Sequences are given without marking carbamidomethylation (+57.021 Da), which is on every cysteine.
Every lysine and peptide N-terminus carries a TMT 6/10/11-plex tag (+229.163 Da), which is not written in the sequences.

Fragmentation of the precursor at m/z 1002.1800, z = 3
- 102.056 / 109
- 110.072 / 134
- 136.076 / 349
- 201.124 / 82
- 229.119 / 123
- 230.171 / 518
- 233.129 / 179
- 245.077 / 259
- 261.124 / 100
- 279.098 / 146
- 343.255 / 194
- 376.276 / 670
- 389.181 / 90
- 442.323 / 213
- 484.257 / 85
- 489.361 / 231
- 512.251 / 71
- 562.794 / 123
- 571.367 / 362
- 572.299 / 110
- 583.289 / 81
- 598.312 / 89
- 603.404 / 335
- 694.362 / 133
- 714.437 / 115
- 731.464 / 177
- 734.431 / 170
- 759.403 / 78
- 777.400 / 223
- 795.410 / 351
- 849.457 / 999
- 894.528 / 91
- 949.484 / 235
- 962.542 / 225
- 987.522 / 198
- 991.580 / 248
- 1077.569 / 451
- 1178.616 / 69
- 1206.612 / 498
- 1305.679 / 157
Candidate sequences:
1. LVEYDIDEVVYDEDSPYQNIK	0.99
Mods: only the fixed ones
Formula: C130[13C]8H208N26[15N]2O46
Calculated mass: 3003.5007 Da
Backbone bonds with an ion: 15 of 20
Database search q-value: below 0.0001
Protein: Spermine synthase (Sms, P97355)
Protein positions: 131-151
Species: Mus musculus
Measured neutral mass: 3003.518 Da
Residues the ladder does not order: V10-S15
Peak labels:
- b5, 849.457
- y1, 376.276
- cleaved tag, 230.171
- b8, 1206.612
- b7, 1077.569
- b3, 571.367
- Imm-Y, 136.076
- y3, 603.404
- int(DE), 245.077
- y6, 991.580
- y2, 489.361
- b6, 962.542
- b2, 442.323
- b1, 343.255
- int(PY-CO), 233.129
- y4, 731.464
- b4, 734.431
- b9, 1305.679
- int(YD), 279.098
- int(VE), 229.119
- y4-NH3, 714.437
- Imm-E, 102.056
- int(PY), 261.124
- y5, 894.528
- int(PYQ), 389.181
- int(VE-CO), 201.124
- a8, 1178.616

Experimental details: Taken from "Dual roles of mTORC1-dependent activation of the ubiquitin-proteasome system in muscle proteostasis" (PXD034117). Species: Mus musculus. Recorded for this sample: material: skeletal muscle. The proteins had been digested by trypsin. The measurements were made on Q Exactive HF.